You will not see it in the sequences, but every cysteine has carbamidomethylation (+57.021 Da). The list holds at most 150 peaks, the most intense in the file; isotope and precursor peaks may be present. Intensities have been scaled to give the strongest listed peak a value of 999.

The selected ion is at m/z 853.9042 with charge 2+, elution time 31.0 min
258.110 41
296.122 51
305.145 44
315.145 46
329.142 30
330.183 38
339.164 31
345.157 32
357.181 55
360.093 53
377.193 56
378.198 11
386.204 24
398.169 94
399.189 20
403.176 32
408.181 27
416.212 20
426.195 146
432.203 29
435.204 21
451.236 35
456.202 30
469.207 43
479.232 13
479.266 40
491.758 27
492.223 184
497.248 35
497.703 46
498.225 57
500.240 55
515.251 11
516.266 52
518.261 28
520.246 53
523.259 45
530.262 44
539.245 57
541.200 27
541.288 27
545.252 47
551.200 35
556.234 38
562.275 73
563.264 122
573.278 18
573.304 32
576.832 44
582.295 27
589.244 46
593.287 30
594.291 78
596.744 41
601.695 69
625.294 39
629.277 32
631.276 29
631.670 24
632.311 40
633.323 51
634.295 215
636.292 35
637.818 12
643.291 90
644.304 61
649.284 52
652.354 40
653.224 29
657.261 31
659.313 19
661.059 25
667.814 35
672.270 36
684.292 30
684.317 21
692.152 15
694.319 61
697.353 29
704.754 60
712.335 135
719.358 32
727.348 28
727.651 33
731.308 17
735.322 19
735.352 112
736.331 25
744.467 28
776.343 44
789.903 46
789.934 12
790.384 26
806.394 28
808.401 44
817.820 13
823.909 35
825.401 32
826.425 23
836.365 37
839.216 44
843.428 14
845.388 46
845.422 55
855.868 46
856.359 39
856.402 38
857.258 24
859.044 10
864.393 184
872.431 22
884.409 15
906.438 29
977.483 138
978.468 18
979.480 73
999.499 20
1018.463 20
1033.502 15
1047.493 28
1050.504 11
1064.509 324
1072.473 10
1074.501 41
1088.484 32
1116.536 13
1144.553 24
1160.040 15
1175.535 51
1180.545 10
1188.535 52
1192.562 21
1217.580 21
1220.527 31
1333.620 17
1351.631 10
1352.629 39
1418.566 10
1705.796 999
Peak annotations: 377.19: y3, 492.22: y4, 563.26: y5, 634.30: y6, 735.35: y7, 864.39: y8, 977.48: y9, 1064.51: y10, 1192.56: y11, 632.31: y12 2+, 258.11: b3, 357.18: b4, 515.25: b6, 843.43: b9, 1144.55: b12, 1047.49: y10-NH3, 1175.54: y11-NH3, 1333.62: y13-NH3, 339.16: b4-H2O, 426.20: b5-H2O, 497.25: b6-H2O, 625.29: b7-H2O, 712.34: b8-H2O, 825.40: b9-H2O, 845.39: precursor-NH3 2+, 386.20: internal VSAQ, 378.20: y3 13C
Proposed sequence: EAGVSAQSLETAAN(+0.98)AMR (98%)
Mods: deamidation on N14; Monoisotopic mass: 1705.7941 Da; Precursor mass error: -0.2 ppm; Cleavages seen: 12 of 16; From protein: Chaperone protein ClpB (clpB, Q9A9T4); Residues: 128-144; Taxon: Caulobacter vibrioides; Stretches of unproven order: E1-G3, A15-R17

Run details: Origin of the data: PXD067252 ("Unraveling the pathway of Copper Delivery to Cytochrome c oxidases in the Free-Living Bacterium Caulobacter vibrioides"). This sample is of Caulobacter vibrioides NA1000 origin. Protein cleavage by trypsin. Measurements were performed with timsTOF Pro as the instrument.